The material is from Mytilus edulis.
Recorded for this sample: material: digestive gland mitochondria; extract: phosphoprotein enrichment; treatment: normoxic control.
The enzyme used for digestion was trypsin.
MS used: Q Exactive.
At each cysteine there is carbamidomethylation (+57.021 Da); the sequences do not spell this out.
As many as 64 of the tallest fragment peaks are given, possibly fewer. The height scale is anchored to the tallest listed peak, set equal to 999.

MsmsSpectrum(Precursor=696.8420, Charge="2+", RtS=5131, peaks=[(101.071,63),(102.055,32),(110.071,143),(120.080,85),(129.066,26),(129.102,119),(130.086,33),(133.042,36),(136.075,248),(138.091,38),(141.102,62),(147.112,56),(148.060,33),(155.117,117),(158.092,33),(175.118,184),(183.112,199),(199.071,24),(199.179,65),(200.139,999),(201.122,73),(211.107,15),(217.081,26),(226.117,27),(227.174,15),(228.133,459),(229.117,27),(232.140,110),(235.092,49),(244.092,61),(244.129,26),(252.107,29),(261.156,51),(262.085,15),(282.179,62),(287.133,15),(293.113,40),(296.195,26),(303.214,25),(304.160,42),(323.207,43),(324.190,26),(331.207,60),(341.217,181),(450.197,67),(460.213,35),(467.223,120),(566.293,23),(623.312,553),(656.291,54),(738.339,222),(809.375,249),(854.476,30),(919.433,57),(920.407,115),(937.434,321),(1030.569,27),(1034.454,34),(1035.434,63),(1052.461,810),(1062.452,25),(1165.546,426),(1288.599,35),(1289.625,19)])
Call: NLIDQADGVYER - near certain, 99%
PTMs: none
Chemical formula: C59H93N17O22
Error: +1.0 ppm
Share of listed intensity explained: 77%
Cleavages seen: 10 of 11
Identified fragments:
101.071	imm Q
102.055	imm E
136.075	imm Y
158.092	y1-17
175.118	y1
199.179	internal LI-28
200.139	a2
201.122	internal ID-28
211.107	b2-17
227.174	internal LI
228.133	b2
229.117	internal ID
244.092	internal DQ
287.133	y2-17
293.113	internal YE
304.160	y2
323.207	b3-18
324.190	b3-17
341.217	b3
450.197	y3-17
460.213	y8-18(2+)
467.223	y3
566.293	y4
623.312	y5
738.339	y6
809.375	y7
920.407	y8-17
937.434	y8
1034.454	y9-18
1035.434	y9-17
1052.461	y9
1165.546	y10